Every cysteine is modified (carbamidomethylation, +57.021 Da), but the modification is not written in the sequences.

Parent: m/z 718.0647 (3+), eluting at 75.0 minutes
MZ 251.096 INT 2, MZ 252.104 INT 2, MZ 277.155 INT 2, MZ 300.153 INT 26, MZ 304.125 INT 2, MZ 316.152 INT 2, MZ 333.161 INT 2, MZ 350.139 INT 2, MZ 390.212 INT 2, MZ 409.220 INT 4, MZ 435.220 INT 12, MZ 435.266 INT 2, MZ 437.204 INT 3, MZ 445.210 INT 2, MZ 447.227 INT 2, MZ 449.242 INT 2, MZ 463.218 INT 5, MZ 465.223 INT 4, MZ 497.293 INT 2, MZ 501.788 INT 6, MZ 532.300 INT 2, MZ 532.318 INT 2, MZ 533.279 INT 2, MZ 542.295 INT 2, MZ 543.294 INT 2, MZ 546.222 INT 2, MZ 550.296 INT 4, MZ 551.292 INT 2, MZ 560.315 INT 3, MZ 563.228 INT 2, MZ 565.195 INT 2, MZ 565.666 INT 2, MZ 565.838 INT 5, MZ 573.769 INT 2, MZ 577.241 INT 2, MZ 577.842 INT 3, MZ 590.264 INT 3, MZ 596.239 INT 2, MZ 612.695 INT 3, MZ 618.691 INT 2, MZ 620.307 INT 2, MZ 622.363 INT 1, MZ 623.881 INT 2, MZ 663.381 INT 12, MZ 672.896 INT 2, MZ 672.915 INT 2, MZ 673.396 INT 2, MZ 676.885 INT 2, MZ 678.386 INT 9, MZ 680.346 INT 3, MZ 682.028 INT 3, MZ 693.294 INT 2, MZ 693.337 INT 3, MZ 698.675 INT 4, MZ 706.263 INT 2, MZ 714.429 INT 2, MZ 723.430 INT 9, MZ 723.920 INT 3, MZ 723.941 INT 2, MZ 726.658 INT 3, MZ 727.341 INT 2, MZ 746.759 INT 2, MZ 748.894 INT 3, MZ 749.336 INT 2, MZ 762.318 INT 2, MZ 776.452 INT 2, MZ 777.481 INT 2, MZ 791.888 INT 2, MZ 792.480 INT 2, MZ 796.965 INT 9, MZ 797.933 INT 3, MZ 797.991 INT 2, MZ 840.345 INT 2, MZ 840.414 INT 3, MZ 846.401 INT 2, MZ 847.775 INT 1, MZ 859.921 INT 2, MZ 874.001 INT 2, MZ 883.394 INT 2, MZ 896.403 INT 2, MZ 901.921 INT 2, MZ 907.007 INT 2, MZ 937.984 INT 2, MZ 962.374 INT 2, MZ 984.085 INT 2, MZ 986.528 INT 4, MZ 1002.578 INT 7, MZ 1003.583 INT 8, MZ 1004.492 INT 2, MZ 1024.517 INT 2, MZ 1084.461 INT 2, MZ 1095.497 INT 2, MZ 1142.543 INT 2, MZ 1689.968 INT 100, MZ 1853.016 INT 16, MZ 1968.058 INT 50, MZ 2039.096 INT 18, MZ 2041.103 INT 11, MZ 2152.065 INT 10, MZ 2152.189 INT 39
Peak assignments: y3 +AYR (409.22); y6 +GIV (678.39); y9 +PNL (1002.58); y9(2+) (501.79); y10(2+) +K (565.84); y12(2+) +TL (672.90); y13(2+) +T (723.43); y14(2+) +F (796.97); y15 +P (1689.97); y16 +Y (1853.02); y17 +D (1968.06); y18 +A (2039.10); b3 +IAD (300.15); b4 +Y (463.22); y13-H2O(2+) (714.43); b4-H2O (445.21); b9-H2O (1004.49); a4 (435.22); precursor (2152.19); y12(2+) 13C (673.40); y9 13C (1003.58)
Call: IADYPFTTLKPNLGIVAYR
Estimated confidence: very strong
Modified residues: none | Matched intensity: 62% | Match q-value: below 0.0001 | From protein: GTPase Obg (obg, A5FMX0) | Position in protein: 189-207 | Taxon: Flavobacterium johnsoniae | Observed mass: 2151.172 Da

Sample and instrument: Sample from Flavobacterium johnsoniae. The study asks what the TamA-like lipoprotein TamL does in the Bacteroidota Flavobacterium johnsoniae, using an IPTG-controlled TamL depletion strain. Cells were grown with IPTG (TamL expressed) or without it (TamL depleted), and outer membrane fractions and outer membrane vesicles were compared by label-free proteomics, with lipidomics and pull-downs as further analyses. The sample: medium: CYE medium. The proteins had been digested by trypsin. MS/MS acquired on timsTOF Pro.